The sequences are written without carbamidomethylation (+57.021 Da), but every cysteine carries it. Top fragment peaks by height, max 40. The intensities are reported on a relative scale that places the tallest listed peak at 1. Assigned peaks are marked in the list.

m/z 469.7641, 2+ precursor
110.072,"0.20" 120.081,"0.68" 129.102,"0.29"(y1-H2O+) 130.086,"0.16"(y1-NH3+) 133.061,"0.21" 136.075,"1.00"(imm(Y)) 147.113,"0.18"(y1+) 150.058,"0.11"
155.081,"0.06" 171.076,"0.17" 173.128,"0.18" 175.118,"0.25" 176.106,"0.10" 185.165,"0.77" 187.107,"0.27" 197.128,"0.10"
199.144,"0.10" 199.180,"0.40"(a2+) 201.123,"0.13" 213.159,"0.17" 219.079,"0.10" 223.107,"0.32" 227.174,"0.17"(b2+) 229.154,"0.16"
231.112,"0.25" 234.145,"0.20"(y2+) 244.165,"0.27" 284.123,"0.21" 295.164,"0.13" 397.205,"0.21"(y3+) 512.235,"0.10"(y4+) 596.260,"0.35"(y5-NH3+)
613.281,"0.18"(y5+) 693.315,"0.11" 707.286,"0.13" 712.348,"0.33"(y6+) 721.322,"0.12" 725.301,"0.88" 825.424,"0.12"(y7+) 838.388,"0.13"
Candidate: ILVTDYSK - secure, 99%
Mods: none | Calculated monoisotopic mass: 937.5120 Da | Intensity explained: 37% | Bonds covered: 7 of 7

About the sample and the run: Digest: trypsin. Mass spectrometer used: Q Exactive.